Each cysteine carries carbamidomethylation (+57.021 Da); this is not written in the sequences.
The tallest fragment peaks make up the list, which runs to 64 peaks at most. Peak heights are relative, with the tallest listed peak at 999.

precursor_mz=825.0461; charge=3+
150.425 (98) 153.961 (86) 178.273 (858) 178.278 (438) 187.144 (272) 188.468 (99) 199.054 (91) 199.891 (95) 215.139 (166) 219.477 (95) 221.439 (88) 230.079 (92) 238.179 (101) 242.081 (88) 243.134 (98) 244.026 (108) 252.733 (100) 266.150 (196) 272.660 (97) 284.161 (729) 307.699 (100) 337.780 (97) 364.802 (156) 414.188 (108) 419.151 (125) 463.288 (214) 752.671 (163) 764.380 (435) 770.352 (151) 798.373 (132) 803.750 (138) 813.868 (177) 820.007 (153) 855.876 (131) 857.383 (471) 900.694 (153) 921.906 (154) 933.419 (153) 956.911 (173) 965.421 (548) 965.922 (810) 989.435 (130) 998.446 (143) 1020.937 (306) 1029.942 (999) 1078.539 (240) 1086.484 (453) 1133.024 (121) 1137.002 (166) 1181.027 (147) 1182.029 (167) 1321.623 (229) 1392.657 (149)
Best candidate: LSTIESESSM[Oxidation]ANESNIGDESTKK
Estimated probability: 99%
Mods: oxidation on M10 | Molecular formula: C98H165N27O45S | Matched intensity: 59% | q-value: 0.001 | Precursor neutral mass: 2472.116 Da | Termini: one end was not made by the enzyme | Stretches of unproven order: L1-S2, N12-E13, S14-I16, G17-E19, S20-K23
Peak labels: 463.288 y4, 764.380 y7, 1078.539 y10, 1321.623 y12, 1392.657 y13, 770.352 y14^2+, 813.868 y15^2+, 857.383 y16^2+, 921.906 y17^2+, 965.421 y18^2+, 1029.942 y19^2+, 1086.484 y20^2+, 1137.002 y21^2+, 933.419 y18-64^2+, 956.911 y18-17^2+, 1020.937 y19-18^2+, 284.161 b3-18, 187.144 int(TI-28), 215.139 int(TI), 243.134 int(IE), 965.922 y18^2+ isotope

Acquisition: Source organism: Saccharomyces cerevisiae. The sample: run type: fraction series; material: purified MCM2-7 double hexamer-Sld3/Sld7 protein complex; treatment: BS3 crosslinking; dose: 5 mM BS3; extract: tryptic peptides, size exclusion enriched crosslinked peptides; fraction: SEC fraction 8. Enzyme: trypsin. The instrument used was Orbitrap Fusion Lumos.